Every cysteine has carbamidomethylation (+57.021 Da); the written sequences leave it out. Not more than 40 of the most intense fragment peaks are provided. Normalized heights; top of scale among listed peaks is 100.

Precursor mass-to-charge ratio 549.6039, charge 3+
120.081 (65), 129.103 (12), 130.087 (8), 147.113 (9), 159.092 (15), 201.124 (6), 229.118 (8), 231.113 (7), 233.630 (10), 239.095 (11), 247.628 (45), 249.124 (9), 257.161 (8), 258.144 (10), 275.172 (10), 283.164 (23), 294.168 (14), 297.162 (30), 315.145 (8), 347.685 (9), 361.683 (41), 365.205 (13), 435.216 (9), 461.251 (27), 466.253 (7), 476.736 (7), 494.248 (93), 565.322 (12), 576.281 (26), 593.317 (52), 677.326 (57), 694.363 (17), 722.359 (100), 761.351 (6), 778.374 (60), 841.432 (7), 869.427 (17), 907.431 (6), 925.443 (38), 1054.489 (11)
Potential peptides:
- RHAEVEFTTDWQK | confident
Molecular formula: C73H107N21O23 | Precursor mass error: +3.0 ppm | Explained intensity: 94% | Cleavages seen: 11 of 12 | Species: Homo sapiens
Fragment assignments: y1 = 147.113 | y2 = 275.172 | y3 = 461.251 | y4 = 576.281 | y5 = 677.326 | y6 = 778.374 | y7 = 925.443 | y8 = 1054.489 | b2 = 294.168 | b3 = 365.205 | b4 = 494.248 | b4(2+) = 247.628 | b5 = 593.317 | b5(2+) = 297.162 | b6 = 722.359 | b6(2+) = 361.683 | b7 = 869.427 | b7(2+) = 435.216 | y1-18 = 129.103 | y1-17 = 130.087 | y2-18 = 257.161 | y2-17 = 258.144 | y6-17 = 761.351 | y7-18 = 907.431 | b8-18(2+) = 476.736 | a4 = 466.253 | a5 = 565.322 | a6 = 694.363 | a7 = 841.432 | internal EV-28 = 201.124 | internal EV = 229.118 | internal FT-18 = 231.113 | internal FT = 249.124 | internal WQ = 315.145 | imm. F = 120.081 | imm. W = 159.092

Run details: Taxon: Homo sapiens. Fragmentation was done with HCD.